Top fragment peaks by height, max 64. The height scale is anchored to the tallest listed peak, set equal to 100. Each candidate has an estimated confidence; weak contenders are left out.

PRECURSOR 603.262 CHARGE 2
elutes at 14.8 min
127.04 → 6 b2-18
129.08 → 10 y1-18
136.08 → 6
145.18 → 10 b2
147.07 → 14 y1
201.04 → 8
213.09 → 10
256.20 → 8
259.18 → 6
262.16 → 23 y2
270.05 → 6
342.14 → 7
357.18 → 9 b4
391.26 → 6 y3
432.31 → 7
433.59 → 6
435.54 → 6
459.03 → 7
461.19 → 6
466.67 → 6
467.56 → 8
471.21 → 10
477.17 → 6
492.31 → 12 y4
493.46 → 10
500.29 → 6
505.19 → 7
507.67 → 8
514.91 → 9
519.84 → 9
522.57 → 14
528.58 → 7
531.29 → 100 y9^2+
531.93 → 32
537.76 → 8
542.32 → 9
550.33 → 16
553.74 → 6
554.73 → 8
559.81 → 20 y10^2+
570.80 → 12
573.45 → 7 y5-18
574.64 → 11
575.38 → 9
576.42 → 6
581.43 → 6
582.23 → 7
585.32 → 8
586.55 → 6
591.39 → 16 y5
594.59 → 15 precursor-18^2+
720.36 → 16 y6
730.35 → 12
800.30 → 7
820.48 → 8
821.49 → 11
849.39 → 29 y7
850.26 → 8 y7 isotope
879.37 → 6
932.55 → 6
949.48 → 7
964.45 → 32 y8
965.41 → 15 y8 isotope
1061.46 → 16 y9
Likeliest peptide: SGPDEEVTEDK (0.99)
Chemical formula: C48H76N12O24 | Cleavages seen: 10 of 10 | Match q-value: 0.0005 | Protein's organism: Mus musculus

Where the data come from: Source species: Mus musculus. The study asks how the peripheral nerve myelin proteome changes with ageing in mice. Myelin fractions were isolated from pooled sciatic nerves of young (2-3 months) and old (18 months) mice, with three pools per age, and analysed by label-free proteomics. Experimental condition: strain: C57BL/6J; material: sciatic nerve myelin fraction (pooled nerves); extract: myelin isolated by sucrose gradient ultracentrifugation. Enzyme: trypsin. For these measurements the instrument was Orbitrap Fusion Lumos and fragmentation was done by HCD. Fragment tolerance: 0.5 m/z.